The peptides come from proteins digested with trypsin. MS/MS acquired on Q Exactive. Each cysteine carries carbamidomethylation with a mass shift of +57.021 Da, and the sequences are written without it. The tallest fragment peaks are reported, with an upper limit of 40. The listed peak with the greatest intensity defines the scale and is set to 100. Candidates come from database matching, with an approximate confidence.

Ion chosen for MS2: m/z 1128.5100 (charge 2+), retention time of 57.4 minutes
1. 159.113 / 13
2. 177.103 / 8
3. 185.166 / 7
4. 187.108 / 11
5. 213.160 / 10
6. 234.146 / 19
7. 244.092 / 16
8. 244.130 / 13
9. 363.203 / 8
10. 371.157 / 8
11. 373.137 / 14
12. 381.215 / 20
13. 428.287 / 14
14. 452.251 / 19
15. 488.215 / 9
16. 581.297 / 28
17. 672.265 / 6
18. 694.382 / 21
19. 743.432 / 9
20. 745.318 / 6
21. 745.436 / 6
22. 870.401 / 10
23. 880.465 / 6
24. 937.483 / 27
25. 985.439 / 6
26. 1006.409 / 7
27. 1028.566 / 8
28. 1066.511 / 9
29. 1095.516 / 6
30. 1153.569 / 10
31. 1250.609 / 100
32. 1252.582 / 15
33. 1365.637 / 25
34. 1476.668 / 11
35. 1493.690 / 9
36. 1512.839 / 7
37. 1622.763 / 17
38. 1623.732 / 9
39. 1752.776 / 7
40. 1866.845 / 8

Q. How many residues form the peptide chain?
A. 20 residues.

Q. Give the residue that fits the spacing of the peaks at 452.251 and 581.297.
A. The match is glutamate (E): gap 129.046, residue mass 129.043.

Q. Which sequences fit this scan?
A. {"SVGFNEEQDPSEGWIEAFSK": 0.99}

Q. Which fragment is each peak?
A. y11 1250.609; y5 581.297; y8 937.483; y12 1365.637; y6 694.382; y3 381.215; y4 452.251; y2 234.146; y14 1622.763; internal-NE 244.092; internal-NEE 373.137; b3 244.130; a2 159.113; y13-NH3 1476.668; b2 187.108; y10 1153.569; y13 1493.690; b5-NH3 488.215; y9 1066.511; y3-H2O 363.203; internal-PSEG 371.157; b9 1006.409; y7 880.465; b7-H2O 745.318

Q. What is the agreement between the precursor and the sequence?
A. That is an error of +1.6 ppm, since the calculated m/z is 1128.5082.

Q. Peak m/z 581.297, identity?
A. Identity of m/z 581.297: y5 - the last 5 residues (EAFSK), charge 1+.

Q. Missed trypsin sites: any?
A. No, none.

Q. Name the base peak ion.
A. m/z 1250.609, ion y11, the last 11 residues (PSEGWIEAFSK), charge 1+.